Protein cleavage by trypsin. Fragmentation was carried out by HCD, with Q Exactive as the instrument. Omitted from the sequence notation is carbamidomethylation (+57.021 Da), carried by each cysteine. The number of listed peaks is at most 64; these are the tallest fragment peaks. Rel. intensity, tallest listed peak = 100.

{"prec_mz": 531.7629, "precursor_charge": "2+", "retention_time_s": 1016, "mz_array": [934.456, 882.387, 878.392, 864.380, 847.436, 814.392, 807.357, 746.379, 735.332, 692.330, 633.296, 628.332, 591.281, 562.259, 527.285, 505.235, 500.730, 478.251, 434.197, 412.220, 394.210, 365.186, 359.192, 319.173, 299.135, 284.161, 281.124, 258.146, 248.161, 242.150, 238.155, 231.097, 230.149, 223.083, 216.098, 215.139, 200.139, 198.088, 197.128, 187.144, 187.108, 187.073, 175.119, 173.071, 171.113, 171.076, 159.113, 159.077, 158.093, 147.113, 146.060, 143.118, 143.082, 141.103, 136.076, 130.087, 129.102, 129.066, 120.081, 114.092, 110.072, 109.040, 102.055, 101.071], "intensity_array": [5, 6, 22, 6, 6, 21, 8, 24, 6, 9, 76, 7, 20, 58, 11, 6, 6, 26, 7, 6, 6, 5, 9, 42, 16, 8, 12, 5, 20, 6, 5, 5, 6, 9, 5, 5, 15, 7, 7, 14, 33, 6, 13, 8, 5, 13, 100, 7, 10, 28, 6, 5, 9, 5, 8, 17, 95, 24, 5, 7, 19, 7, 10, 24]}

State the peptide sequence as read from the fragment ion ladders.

Taking the precursor at m/z 531.7629 with its charge of 2+, we get a neutral mass of 1061.511 Da.

y-ion series, C-terminus onward, starting at 19.018 (water plus a proton):
y1 175.119: +156.101 = R
y3 319.173: +144.054 = a gap that could be G + S
y4 434.197: +115.024 = D
y5 505.235: +71.038 = A
y6 562.259: +57.024 = G
y7 633.296: +71.037 = A
y8 746.379: +113.083 = L/I
y10 934.456: +188.077 = a gap that could be G + M, or S + T
Last y -> MH+ (whole peptide): 128.06 = a gap that could be Q, or A + G

b series, reading in from the N-terminus, initial value a proton (1.007):
b(n) 129.066: +128.059 = a gap that could be Q, or A + G
b(n) 216.098: +87.032 = S

From b 216.098, y 746.379 and the neutral mass: 101.05 = T

So far the sequence reads [gap 128.059]STLAGAD[gap 144.054]R, with masses in place of the unread parts. Read L as L or I.

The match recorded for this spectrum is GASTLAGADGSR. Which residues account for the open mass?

128.059 Da is GA, whose residues add up to 128.059.
144.054 Da is GS, whose residues add up to 144.053.
Total: 1061.510 Da calculated, 1061.511 Da from the precursor.

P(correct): 0.99
Peak assignments:
* 101.071 = a2
* 129.066 = b2
* 158.093 = y1-17
* 175.119 = y1
* 198.088 = b3-18
* 216.098 = b3
* 242.150 = internal-LAG
* 299.135 = b4-18
* 319.173 = y3
* 412.220 = b5-18
* 434.197 = y4
* 505.235 = y5
* 562.259 = y6
* 633.296 = y7
* 746.379 = y8
* 934.456 = y10